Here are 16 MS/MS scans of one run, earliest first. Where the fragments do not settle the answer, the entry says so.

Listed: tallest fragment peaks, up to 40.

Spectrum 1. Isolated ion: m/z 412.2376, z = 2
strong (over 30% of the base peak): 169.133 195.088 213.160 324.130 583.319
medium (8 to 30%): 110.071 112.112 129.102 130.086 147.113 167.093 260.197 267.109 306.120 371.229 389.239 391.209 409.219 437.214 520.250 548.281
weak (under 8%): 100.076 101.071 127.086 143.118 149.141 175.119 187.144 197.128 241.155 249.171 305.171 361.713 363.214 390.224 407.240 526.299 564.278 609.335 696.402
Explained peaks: y1 +K 147.113, y2 +I 260.197, y3 +E 389.239, y4 +H 526.299, y5 +G 583.319, y6 +I 696.402, b2 +[Delta:H(2)C(2)]-TI 241.155, b5 +GHE 564.278, y1-H2O 129.102, y1-NH3 130.086, y3-H2O 371.229, a1 100.076, a2 213.160, internal GHE-H2O 306.120, internal GHE 324.130, internal IGHE 437.214, imm(H) 110.071
Best candidate: [Delta:H(2)C(2)]-TIGHEIK
Chance of being right: 85%
Other possibilities: none
Bonds covered: 6 of 6

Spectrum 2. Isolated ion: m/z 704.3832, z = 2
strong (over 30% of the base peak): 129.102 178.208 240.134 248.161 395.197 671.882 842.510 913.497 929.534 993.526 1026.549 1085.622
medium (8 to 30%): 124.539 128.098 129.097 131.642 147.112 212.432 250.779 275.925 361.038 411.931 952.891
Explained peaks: y1 +K 147.112, y2 +T 248.161, y3 +M[Oxidation] 395.197, y9 993.526, b9 913.497, y1-H2O 129.102, y9-CH4SO 929.534, y11-CH4SO 1085.622, b2-H2O 240.134, precursor-CH4SO^2+ 671.882
Best candidate: KEGVSALEVVM[Oxidation]TK selected as M+1
Chance of being right: 90%
Other possibilities: none
Bonds covered: 5 of 12

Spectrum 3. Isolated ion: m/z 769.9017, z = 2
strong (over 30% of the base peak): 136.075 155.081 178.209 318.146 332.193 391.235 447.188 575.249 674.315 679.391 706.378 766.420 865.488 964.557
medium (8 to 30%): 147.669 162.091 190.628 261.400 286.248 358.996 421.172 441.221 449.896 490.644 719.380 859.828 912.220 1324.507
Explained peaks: y3 +GQK 332.193, y6 +PHI 679.391, y7 +S 766.420, y8 +V 865.488, y9 +V 964.557, b2 +[Delta:H(2)C(2)]-AG 155.081, b3 +Y 318.146, b4 +E 447.188, b5 +Q 575.249, b6 +V 674.315, internal YEQ 421.172, imm(Y) 136.075
Best candidate: [Delta:H(2)C(2)]-AGYEQVVSPHIGQK
Chance of being right: 90%
Other possibilities: none
Bonds covered: 8 of 13

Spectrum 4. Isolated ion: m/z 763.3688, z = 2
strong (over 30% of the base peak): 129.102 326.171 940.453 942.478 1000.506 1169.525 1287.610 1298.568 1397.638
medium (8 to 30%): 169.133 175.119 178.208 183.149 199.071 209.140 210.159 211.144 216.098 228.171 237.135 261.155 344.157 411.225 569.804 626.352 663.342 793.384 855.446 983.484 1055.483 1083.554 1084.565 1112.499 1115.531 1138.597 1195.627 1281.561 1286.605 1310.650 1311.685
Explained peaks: y1 +R 175.119, y7 793.384, y8 +F 940.453, y9 +D 1055.483, y10 +G 1112.499, y11 +G 1169.525, y12 +E 1298.568, y13 +V 1397.638, b2 +KV 228.171, y3-NH3 344.157, b2-H2O 210.159, b2-NH3 211.144
Best candidate: KVEGGDFMSITGER
Chance of being right: 99%
Other possibilities: none
Bonds covered: 8 of 13

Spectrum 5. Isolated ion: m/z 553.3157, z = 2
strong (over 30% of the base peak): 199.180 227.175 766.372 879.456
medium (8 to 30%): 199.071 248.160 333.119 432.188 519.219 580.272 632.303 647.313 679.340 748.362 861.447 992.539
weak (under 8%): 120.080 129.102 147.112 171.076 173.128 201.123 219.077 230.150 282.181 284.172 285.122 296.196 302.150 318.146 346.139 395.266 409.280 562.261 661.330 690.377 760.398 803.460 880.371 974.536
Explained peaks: y1 +K 147.112, y2 +T 248.160, y5 +GGW[Dioxidation] 580.272, y6 +V 679.340, y7 +S 766.372, y8 +I 879.456, y9 +L 992.539, b2 +IL 227.175, y1-H2O 129.102, y2-H2O 230.150, y5-H2O 562.261, y6-H2O 661.330, y7-H2O 748.362, y8-H2O 861.447, y9-H2O 974.536, b4-H2O 409.280, a2 199.180, internal IS-CO 173.128, internal IS 201.123, internal GGW[Dioxidation] 333.119, internal VGGW[Dioxidation] 432.188
Best candidate: ILISVGGW[Dioxidation]TK
Chance of being right: 85%
Other possibilities: none
Bonds covered: 7 of 9

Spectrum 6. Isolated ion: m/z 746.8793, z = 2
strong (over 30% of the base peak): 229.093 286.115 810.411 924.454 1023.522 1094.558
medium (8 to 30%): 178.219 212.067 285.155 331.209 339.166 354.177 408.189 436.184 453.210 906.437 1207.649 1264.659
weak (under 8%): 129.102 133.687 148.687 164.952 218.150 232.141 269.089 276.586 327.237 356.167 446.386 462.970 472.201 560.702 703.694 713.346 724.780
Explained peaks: y2 +GR 232.141, y3 +V 331.209, y8 810.411, y9 +N 924.454, y10 +V 1023.522, y11 +A 1094.558, y12 +L 1207.649, y13 +G 1264.659, b2 +NN 229.093, b3 +G 286.115, y9-H2O 906.437, b2-NH3 212.067, b3-NH3 269.089, b5-NH3 453.210, internal NGL 285.155
Best candidate: NNGLAVNPAVN[Ammonia-loss]DVGR
Chance of being right: 70%
Other possibilities: none

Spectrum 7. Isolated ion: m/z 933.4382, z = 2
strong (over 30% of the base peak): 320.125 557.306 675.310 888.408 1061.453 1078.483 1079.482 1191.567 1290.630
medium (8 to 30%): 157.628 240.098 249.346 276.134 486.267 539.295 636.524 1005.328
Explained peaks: y4 486.267, y5 +A 557.306, y8 +TDD 888.408, y9 +W[Trp->Kynurenin] 1078.483, y10 +I 1191.567, y11 +V 1290.630, b3 +DGF 320.125, b6 +QQV 675.310, y5-H2O 539.295, y9-NH3 1061.453, internal FQ 276.134
Best candidate: DGFQQVIW[Trp->Kynurenin]TDDATHTK
Chance of being right: 40%
Other possibilities: none

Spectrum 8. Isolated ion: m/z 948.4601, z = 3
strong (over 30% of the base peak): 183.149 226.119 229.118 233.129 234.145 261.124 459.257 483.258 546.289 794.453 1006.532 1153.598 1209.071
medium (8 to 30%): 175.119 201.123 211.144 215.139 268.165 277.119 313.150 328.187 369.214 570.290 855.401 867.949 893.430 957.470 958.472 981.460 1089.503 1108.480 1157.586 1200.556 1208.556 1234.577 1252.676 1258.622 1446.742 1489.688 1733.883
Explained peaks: y1 +R 175.119, y7^2+ 369.214, y8 +G 794.453, y10 +PD 1006.532, y11 +F 1153.598, y12 +V 1252.676, y14 +GH 1446.742, y22^2+ 1209.071, b2 +VE 229.118, b3 +V 328.187, y22-NH3^2+ 1200.556, a2 201.123
Best candidate: VEVVC[Carbamidomethyl]N[Deamidated]VC[Carbamidomethyl]DAHLGHVFPDGPPPTGLR
Chance of being right: 75%
Other possibilities: VEVVC[Carbamidomethyl]NVC[Carbamidomethyl]DAHLGHVFPDGPPPTGLR selected as M+1 - 15%
Deamidation and a 13C precursor both add about 1 Da.

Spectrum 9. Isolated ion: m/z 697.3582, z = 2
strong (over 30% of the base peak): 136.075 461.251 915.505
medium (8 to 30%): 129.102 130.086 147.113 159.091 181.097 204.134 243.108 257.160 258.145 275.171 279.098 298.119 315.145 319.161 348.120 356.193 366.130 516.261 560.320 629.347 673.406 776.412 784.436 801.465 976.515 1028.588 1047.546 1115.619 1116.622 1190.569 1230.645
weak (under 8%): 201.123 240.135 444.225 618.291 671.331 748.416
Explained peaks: y1 +K 147.113, y2 +Q 275.171, y3 +W 461.251, y4 +V 560.320, y5 +L 673.406, y6 +Q 801.465, y7 +N 915.505, y8 +L 1028.588, y9 +S 1115.619, y10 +N[Deamidated] 1230.645, b2 +YN[Deamidated] 279.098, b3 +S 366.130, y1-H2O 129.102, y1-NH3 130.086, y2-H2O 257.160, y2-NH3 258.145, y3-NH3 444.225, y6-NH3 784.436, b3-H2O 348.120, internal SL 201.123, internal NQ 243.108, internal WQ 315.145, internal LNQ 356.193, imm(Y) 136.075, imm(W) 159.091, y9 isotope 1116.622
Best candidate: YN[Deamidated]SLNQLVWQK
Chance of being right: 99%
Other possibilities: none
Bonds covered: 10 of 10

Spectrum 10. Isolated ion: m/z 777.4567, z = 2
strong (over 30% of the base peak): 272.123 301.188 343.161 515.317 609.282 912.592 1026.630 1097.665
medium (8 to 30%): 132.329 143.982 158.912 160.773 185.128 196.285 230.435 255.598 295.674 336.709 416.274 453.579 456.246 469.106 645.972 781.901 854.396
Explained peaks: y3 +GPK 301.188, y5 +TL 515.317, y9 912.592, y10 +N 1026.630, y11 +A 1097.665, b3 +GVD 272.123, b4 +A 343.161, b5 +L 456.246, internal AL 185.128
Best candidate: GVDALANAVKVTLGPK selected as M+1
Chance of being right: 90%
Other possibilities: none
Bonds covered: 7 of 15

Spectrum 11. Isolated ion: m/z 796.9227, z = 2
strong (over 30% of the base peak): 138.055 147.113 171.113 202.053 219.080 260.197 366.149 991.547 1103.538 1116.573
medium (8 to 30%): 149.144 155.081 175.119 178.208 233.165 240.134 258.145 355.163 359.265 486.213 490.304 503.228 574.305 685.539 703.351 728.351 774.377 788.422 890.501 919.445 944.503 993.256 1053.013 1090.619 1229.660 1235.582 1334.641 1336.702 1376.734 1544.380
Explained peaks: y1 +K 147.113, y2 +I 260.197, y3 +V 359.265, y4 +M 490.304, y8 890.501, y9 +T 991.547, y10 +V 1090.619, b1 +[Acetyl]-K 171.113, b2 +S 258.145, b4 +NM 503.228, b7 +VTA 774.377, b10 +LTD 1103.538, b2-H2O 240.134, b3-NH3 355.163
Best candidate: [Acetyl]-KSNMVTALTDMVIK
Chance of being right: 90%
Other possibilities: none
Bonds covered: 10 of 13

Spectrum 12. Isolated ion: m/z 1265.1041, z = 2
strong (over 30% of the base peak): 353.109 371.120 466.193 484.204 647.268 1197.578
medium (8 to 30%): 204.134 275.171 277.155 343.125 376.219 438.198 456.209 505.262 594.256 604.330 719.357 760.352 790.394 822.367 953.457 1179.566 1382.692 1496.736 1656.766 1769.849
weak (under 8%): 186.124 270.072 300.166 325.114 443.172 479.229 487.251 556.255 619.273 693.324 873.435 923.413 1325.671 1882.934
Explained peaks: y2 +GK 204.134, y3 +A 275.171, y4 +T 376.219, y5 +E 505.262, y6 +V 604.330, y7 +D 719.357, y8 +A 790.394, y9 +Y 953.457, y11 +PF 1197.578, y12 +K 1325.671, y13 +G 1382.692, y14 +N 1496.736, y15 +C[Carbamidomethyl] 1656.766, y16 +L 1769.849, y17 +I 1882.934, b3 +DN[Ammonia-loss]G 270.072, b4 +T 371.120, b5 +L 484.204, b6 +Y 647.268, b7 +I 760.352, b8 +L 873.435, y2-H2O 186.124, y5-H2O 487.251, y11-H2O 1179.566, b4-H2O 353.109, b5-H2O 466.193, a4 343.125, a5 456.209, a6 619.273, internal LY 277.155, internal NGK 300.166, internal PFYA 479.229, internal PFYAD 594.256, internal PFYADV 693.324
Best candidate: DN[Ammonia-loss]GTLYILC[Carbamidomethyl]NGKPFYADVETAGK
Chance of being right: 70%
Other possibilities: none

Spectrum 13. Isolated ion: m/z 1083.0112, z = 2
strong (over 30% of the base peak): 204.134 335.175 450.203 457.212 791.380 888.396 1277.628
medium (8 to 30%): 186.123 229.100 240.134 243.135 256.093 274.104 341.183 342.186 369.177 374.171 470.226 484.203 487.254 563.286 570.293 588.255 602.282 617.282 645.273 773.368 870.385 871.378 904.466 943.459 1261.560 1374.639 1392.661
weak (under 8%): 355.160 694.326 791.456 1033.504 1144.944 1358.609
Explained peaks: y2 +GK 204.134, y3 +M 335.175, y4 +D 450.203, y5 +I 563.286, y6 +M 694.326, y7 +P 791.380, y8 +L 904.466, y9 +E 1033.504, y11 +PF 1277.628, y12 +D 1392.661, b3 +N[Deamidated]GT 274.104, b6 +LEE 645.273, b7 +K 773.368, b8 +D 888.396, b11 +PFE 1261.560, b12 +L 1374.639, y2-H2O 186.123, b3-H2O 256.093, b4-H2O 369.177, b8-H2O 870.385, a6 617.282, internal PM 229.100, internal LE 243.135, internal KDP 341.183, internal LPM 342.186, internal PFE 374.171, internal PMID 457.212, internal EKDP 470.226, internal PFEL 487.254, internal PMIDM 588.255
Best candidate: N[Deamidated]GTLEEKDPFELPMIDMGK
Chance of being right: 98%
Other possibilities: none
Bonds covered: 12 of 18

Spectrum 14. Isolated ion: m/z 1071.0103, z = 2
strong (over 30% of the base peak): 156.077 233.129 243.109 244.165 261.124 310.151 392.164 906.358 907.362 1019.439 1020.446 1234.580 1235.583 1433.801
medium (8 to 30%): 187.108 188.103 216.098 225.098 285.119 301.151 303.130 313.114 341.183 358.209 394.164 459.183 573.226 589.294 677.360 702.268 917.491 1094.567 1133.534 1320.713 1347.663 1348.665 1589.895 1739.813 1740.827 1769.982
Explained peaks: y1 +H 156.077, y2 +S 243.109, y4 +SE 459.183, y5 +N 573.226, y6 +E 702.268, y8 +GF 906.358, y9 +L 1019.439, b2 +VS 187.108, b3 +N 301.151, y2-H2O 225.098, internal SNT-H2O 285.119, internal SNT 303.130, internal PYM 392.164, y8 isotope 907.362, y9 isotope 1020.446
Best candidate: VSNTPYMITILGFENSESH selected as M+2
Chance of being right: 99%
Other possibilities: none
Bonds covered: 9 of 18

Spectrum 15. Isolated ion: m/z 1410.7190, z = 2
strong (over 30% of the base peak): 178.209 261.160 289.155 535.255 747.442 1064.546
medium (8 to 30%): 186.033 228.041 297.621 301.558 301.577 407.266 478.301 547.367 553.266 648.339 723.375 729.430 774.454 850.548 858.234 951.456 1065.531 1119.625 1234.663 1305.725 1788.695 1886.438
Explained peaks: y3 +LFK 407.266, y4 +A 478.301, y7 +PAT 747.442, b2 +[Delta:H(2)C(2)]-VY 289.155, b4 +YT 553.266, b6 +IG 723.375, b8 +NN 951.456, b9 +I 1064.546, y7-H2O 729.430, b4-H2O 535.255, b5-H2O 648.339, a2 261.160
Best candidate: [Delta:H(2)C(2)]-VYYTIGNNIYSMAANATSLPATALFK
Chance of being right: 40%
Other possibilities: none

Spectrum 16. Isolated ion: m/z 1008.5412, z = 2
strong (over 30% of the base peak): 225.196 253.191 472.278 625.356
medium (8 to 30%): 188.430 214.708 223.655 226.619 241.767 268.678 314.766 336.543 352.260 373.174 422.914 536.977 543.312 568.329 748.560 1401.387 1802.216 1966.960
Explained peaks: y4 472.278, y5 +A 543.312, b2 +[Delta:H(2)C(2)]-LI 253.191, b3 +V 352.260, b5 +TD 568.329, b6 +G 625.356, a2 225.196, internal VTDG 373.174
Best candidate: [Delta:H(2)C(2)]-LIVTDGVFSMDGLVAPLDK
Chance of being right: 40%
Other possibilities: none

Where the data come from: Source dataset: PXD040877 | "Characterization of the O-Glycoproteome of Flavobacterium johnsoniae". Sample origin: Flavobacterium johnsoniae UW101. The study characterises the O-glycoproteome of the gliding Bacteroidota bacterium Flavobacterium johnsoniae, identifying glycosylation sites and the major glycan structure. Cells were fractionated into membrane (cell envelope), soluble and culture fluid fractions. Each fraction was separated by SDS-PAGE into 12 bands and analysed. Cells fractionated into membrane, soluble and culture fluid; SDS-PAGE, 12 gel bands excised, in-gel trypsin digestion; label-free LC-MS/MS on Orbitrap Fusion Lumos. The sample: strain: UW101; extract: SDS-PAGE gel bands, trypsin digest. Protein cleavage by trypsin. Data acquired on Orbitrap Fusion Lumos.